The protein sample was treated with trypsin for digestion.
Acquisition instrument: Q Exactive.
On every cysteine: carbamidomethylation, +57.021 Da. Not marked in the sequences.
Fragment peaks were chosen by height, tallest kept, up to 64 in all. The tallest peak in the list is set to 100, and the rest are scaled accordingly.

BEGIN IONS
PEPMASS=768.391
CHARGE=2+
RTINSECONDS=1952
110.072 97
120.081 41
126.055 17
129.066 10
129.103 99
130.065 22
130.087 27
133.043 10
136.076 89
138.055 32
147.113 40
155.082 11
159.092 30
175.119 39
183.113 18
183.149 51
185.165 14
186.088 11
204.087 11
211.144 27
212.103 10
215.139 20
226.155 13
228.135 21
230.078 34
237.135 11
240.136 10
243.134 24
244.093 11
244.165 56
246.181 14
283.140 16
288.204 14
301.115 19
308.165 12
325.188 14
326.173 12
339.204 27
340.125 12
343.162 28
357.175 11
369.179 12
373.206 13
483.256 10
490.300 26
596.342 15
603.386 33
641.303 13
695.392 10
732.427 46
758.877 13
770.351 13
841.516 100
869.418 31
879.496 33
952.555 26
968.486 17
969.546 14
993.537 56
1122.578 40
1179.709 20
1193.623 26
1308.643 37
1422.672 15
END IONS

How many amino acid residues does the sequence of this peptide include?
Peptide length = 13 residues.

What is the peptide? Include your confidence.
INDAENFEITTLR
Reliability: secure

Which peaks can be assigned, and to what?
immonium F 120.081, y1 175.119, b2 228.135, y2 288.204, NDA internal 301.115, b3 343.162, y4 490.300, y5 603.386, y6 732.427, y7 879.496, y8 993.537, y9 1122.578, y10 1193.623, y11 1308.643

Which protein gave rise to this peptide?
tRNA nucleotidyltransferase/poly(A) polymerase family protein (M513_08259, A0A085M0S5), residues 169 to 181; the same sequence is also encoded elsewhere (other genes: 1).

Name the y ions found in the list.
y1, y2, y4, y5, y6, y7, y8, y9, y10 and y11.